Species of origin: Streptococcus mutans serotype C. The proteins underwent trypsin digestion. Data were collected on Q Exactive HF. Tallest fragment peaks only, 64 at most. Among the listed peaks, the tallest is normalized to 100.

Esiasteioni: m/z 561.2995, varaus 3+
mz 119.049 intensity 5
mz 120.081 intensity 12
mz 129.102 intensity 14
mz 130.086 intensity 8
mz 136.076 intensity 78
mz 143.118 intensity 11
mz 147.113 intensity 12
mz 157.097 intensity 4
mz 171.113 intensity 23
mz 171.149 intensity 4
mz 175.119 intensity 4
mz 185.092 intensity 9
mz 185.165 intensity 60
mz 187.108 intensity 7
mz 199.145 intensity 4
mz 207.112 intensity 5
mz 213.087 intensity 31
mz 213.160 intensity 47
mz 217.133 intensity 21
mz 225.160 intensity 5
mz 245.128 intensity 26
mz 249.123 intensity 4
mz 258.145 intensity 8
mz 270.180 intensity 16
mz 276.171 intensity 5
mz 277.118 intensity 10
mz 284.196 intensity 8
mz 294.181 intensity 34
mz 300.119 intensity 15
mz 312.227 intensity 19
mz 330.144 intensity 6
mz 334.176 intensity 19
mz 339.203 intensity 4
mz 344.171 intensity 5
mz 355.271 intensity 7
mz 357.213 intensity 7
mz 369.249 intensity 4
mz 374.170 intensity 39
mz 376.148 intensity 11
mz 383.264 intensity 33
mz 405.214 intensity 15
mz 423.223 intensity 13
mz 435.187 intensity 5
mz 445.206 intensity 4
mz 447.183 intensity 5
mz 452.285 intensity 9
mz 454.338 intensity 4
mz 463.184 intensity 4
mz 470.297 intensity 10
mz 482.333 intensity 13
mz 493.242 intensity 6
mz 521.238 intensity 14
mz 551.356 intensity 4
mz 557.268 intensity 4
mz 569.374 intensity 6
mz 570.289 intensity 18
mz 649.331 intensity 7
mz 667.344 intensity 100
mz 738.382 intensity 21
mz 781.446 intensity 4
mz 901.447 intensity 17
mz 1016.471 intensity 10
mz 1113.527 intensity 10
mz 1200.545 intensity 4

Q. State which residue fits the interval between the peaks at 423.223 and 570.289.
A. gap=147.066; residue=phenylalanine (F); residue mass=147.068

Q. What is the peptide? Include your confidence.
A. LVVAVSPDYAPFEFK
Estimated confidence: 0.99
Competing matches: none

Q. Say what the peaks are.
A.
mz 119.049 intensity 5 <?>
mz 120.081 intensity 12 <imm. F>
mz 129.102 intensity 14 <y1-H2O>
mz 130.086 intensity 8 <y1-NH3>
mz 136.076 intensity 78 <imm. Y>
mz 143.118 intensity 11 <VA-CO internal>
mz 147.113 intensity 12 <y1>
mz 157.097 intensity 4 <SP-CO internal>
mz 171.113 intensity 23 <VA internal>
mz 171.149 intensity 4 <VV-CO internal>
mz 175.119 intensity 4 <?>
mz 185.092 intensity 9 <SP internal>
mz 185.165 intensity 60 <a2>
mz 187.108 intensity 7 <VS internal>
mz 199.145 intensity 4 <VV internal>
mz 207.112 intensity 5 <?>
mz 213.087 intensity 31 <PD internal>
mz 213.160 intensity 47 <b2>
mz 217.133 intensity 21 <PF-CO internal>
mz 225.160 intensity 5 <?>
mz 245.128 intensity 26 <PF internal>
mz 249.123 intensity 4 <FE-CO internal>
mz 258.145 intensity 8 <AVS internal>
mz 270.180 intensity 16 <VVA internal>
mz 276.171 intensity 5 <y2-H2O>
mz 277.118 intensity 10 <FE internal>
mz 284.196 intensity 8 <?>
mz 294.181 intensity 34 <y2>
mz 300.119 intensity 15 <SPD internal>
mz 312.227 intensity 19 <b3>
mz 330.144 intensity 6 <?>
mz 334.176 intensity 19 <y5^2+>
mz 339.203 intensity 4 <?>
mz 344.171 intensity 5 <?>
mz 355.271 intensity 7 <a4>
mz 357.213 intensity 7 <VAVS internal>
mz 369.249 intensity 4 <VVAV internal>
mz 374.170 intensity 39 <PFE internal>
mz 376.148 intensity 11 <PDY internal>
mz 383.264 intensity 33 <b4>
mz 405.214 intensity 15 <y3-H2O>
mz 423.223 intensity 13 <y3>
mz 435.187 intensity 5 <?>
mz 445.206 intensity 4 <APFE internal>
mz 447.183 intensity 5 <?>
mz 452.285 intensity 9 <?>
mz 454.338 intensity 4 <a5>
mz 463.184 intensity 4 <SPDY internal>
mz 470.297 intensity 10 <?>
mz 482.333 intensity 13 <b5>
mz 493.242 intensity 6 <?>
mz 521.238 intensity 14 <PFEF internal>
mz 551.356 intensity 4 <b6-H2O>
mz 557.268 intensity 4 <y9^2+>
mz 569.374 intensity 6 <?>
mz 570.289 intensity 18 <y4>
mz 649.331 intensity 7 <y5-H2O>
mz 667.344 intensity 100 <y5>
mz 738.382 intensity 21 <y6>
mz 781.446 intensity 4 <b8>
mz 901.447 intensity 17 <y7>
mz 1016.471 intensity 10 <y8>
mz 1113.527 intensity 10 <y9>
mz 1200.545 intensity 4 <y10>

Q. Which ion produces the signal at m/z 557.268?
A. The peak at m/z 557.268 is the ion y9^2+, which here means the last 9 residues (PDYAPFEFK), charge 2+.

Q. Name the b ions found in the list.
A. b2, b3, b4, b5 and b8.